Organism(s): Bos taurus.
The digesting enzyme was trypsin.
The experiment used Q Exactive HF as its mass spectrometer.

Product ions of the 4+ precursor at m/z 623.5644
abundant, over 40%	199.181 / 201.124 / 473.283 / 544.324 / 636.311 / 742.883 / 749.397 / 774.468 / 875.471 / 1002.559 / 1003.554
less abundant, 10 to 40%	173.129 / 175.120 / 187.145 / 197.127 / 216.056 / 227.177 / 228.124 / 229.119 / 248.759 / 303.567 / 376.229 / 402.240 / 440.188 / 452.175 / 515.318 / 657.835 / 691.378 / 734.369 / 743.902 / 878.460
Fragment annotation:
m/z 173.129: internal IS-CO
m/z 175.120: y1
m/z 201.124: internal IS
m/z 402.240: y3
m/z 440.188: internal SSHQ
m/z 473.283: y4
m/z 544.324: y5
m/z 636.311: b5
m/z 657.835: y12²⁺
m/z 691.378: y6
m/z 734.369: y14-NH3²⁺
m/z 742.883: y14²⁺
m/z 749.397: b6
m/z 875.471: y8
Candidate: IHQQELEEGISSHQPSFAALNR (strong, 90%)
Modifications: none; Monoisotopic mass: 2490.2251 Da; Bond coverage: 10 of 21; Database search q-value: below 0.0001; Protein: Utrophin (UTRN, A0AAA9TJR2); Position in protein: 2021-2042; Measured neutral mass: 2490.228 Da; Order taken from the database: I1-E5, G9-I10, S11-Q14, P15-S16, L20-N21